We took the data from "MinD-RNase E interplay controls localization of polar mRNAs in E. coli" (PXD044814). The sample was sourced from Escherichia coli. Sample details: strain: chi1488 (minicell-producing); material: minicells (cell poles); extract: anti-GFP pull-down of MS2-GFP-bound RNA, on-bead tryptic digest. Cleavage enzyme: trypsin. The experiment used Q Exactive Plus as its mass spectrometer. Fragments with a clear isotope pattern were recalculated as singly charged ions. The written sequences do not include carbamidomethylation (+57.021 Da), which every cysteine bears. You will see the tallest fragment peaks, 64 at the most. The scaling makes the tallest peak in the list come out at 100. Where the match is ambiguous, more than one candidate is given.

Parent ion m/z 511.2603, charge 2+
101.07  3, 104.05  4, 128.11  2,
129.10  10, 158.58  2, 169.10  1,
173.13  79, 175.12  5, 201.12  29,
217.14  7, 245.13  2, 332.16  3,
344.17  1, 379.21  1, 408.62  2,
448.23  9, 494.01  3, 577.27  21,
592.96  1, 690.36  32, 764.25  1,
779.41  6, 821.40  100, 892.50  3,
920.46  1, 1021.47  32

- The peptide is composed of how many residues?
  Number of residues: 8.

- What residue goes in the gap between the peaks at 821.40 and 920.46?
  The match is valine (V): gap 99.06, residue mass 99.07.

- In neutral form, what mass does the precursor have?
  M = (m/z − 1.00728) × 2 = 1020.506 Da.

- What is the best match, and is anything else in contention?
  TVMLESWR - 0.99

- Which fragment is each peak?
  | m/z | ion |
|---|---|
| 821.40 | y6 |
| 173.13 | a2 |
| 690.36 | y5 |
| 201.12 | b2 |
| 577.27 | y4 |
| 448.23 | y3 |
| 217.14 | int. ML-CO |
| 175.12 | y1 |
| 104.05 | immonium M |
| 332.16 | b3 |
| 245.13 | int. ML |
| 920.46 | y7 |
| 344.17 | y2-NH3 |

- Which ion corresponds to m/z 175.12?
  m/z 175.12 is y1: the last residue (R), charge 1+.

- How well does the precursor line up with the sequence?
  The m/z should be 511.2604 in theory, so the error is -0.2 ppm.

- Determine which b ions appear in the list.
  b2 and b3.